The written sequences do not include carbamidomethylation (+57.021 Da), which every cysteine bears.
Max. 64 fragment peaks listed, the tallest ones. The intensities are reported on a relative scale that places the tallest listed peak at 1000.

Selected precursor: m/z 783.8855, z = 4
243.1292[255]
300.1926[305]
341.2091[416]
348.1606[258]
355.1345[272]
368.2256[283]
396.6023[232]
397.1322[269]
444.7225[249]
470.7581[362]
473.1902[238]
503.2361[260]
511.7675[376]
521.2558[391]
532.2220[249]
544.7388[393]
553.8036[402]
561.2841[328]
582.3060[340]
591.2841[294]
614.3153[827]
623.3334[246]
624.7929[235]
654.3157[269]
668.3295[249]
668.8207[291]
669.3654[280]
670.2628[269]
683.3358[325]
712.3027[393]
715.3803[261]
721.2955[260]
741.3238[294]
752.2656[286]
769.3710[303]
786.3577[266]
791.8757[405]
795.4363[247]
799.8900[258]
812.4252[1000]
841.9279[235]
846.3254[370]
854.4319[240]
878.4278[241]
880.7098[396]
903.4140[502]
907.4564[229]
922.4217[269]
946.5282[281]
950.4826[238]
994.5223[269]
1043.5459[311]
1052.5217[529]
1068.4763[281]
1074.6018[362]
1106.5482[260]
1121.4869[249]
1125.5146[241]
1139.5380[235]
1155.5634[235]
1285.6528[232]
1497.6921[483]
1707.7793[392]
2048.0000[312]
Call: GLLGTHSTGPMELLQFDHGQSNPTYYIR, probability 90%
Modified residues: none
Calculated monoisotopic mass: 3131.5135 Da
Explained intensity: 16%
Neutral mass: 3131.513 Da
Order not fixed by the main ion series: G1-P10, L13-F16, H18-N22, T24-R28
Fragment assignments: 812.4252 is y6, 1052.5217 is b11, 1707.7793 is y14-H2O, 591.2841 is b12++, 715.3803 is y5, 1106.5482 is y18++, 668.3295 is y11++, 841.9279 is b16++

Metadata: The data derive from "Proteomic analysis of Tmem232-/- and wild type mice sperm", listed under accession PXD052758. The sample material stems from Mus musculus. Recorded for this sample: material: sperm from caudal epididymis; time: 8 weeks old; multiplexed genotypes: Tmem232 knockout and wild type. The digestion used trypsin. The mass spectrometer used for acquisition was timsTOF Pro. Peaks come from MaxQuant's processed lists, in which most multiply charged fragments are given as 1+.